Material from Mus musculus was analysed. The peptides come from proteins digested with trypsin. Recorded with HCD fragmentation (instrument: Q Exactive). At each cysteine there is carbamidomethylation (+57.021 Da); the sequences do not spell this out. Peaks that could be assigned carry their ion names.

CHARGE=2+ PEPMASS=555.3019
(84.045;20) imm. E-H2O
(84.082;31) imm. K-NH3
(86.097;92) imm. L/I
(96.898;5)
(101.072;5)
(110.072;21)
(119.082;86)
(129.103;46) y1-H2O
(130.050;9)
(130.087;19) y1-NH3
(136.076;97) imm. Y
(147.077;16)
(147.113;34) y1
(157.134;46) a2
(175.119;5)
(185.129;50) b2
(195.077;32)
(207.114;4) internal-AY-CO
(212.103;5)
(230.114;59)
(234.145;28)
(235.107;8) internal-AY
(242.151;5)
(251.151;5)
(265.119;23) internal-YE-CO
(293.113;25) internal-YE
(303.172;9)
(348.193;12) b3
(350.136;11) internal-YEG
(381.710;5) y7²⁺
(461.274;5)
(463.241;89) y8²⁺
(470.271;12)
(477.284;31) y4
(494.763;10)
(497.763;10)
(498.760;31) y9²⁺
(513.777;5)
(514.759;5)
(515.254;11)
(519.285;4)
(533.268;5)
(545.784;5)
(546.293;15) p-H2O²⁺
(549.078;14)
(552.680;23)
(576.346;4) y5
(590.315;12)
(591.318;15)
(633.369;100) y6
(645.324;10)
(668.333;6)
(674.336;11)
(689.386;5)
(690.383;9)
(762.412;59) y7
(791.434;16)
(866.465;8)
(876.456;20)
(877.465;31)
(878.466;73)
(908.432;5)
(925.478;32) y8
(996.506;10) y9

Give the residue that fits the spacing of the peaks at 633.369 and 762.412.
A difference of 129.043 is observed; it matches glutamate (E), residue mass 129.043.

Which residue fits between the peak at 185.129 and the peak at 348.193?
Subtraction gives 163.064, which matches the residue mass of tyrosine (Y) (163.063).

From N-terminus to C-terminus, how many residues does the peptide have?
Residue count: 10.

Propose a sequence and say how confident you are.
1) LAYEGVSSRK (prob. 98%)
Likely co-fragmented peptide: TQSTVENLSK (2+), giving b2 230.114, y2 234.145, y4 461.274, y5 590.315, y6 689.386, y8 877.465